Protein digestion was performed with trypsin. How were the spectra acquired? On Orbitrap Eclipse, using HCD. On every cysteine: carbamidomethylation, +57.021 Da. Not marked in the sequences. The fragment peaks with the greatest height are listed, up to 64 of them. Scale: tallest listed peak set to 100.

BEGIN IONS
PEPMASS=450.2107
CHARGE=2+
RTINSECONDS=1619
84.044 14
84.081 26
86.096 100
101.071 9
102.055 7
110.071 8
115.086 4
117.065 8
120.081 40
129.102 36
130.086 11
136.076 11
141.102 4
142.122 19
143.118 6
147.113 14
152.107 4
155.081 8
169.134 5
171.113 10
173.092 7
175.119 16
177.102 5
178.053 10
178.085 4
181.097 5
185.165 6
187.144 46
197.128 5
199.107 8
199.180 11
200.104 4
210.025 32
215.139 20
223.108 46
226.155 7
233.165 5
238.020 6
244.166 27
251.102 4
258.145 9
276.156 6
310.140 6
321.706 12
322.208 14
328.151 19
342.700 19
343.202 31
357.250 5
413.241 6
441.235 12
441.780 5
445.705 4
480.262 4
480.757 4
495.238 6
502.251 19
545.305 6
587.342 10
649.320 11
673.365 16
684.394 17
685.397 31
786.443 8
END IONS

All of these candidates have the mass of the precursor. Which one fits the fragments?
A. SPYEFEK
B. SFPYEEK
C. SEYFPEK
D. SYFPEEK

Select D (SYFPEEK). Ion matches (b and y): 2 for A, 2 for B, 2 for C and 5 for D.

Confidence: 0.90
Assigned peaks:
84.044 immonium E-H2O
84.081 immonium K-NH3
102.055 immonium E
120.081 immonium F
129.102 y1-H2O
130.086 y1-NH3
136.076 immonium Y
147.113 y1
223.108 a2
251.102 b2
258.145 y2-H2O
276.156 y2
502.251 y4
649.320 y5
Probably mixed in: ITPTELPK (2+, m/z 449.77): b2 215.139, y2 244.166, y3 357.250, b4 413.241, y5 587.342, y6 684.394